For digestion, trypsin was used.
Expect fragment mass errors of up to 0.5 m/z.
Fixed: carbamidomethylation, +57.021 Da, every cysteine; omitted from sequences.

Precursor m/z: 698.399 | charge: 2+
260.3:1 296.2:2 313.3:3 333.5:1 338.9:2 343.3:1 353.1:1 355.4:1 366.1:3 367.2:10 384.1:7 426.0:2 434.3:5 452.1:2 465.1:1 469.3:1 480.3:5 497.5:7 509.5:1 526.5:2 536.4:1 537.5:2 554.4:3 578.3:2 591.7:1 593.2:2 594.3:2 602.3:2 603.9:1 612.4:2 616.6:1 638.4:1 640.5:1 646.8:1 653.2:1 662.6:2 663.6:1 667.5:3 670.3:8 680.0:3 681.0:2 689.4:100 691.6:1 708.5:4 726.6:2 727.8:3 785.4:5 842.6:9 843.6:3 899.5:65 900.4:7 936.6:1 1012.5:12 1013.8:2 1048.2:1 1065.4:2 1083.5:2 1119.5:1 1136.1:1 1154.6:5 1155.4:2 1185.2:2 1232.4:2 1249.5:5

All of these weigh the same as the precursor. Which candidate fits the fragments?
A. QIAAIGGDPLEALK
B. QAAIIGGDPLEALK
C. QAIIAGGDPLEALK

Choice A, QIAAIGGDPLEALK. Per candidate, the matched b and y ions number 17 for A, 13 for B and 14 for C.

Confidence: 0.99
Fragment assignments: [(366.1, "b4-H2O"), (367.2, "b4-NH3"), (384.1, "b4"), (480.3, "b5-NH3"), (497.5, "b5"), (526.5, "a6"), (554.4, "b6"), (594.3, "b7-NH3"), (670.3, "y6"), (689.4, "p-H2O^2"), (708.5, "b8-H2O"), (785.4, "y7"), (842.6, "y8"), (843.6, "y8+i"), (899.5, "y9"), (900.4, "y9+i"), (1012.5, "y10"), (1083.5, "y11"), (1154.6, "y12")]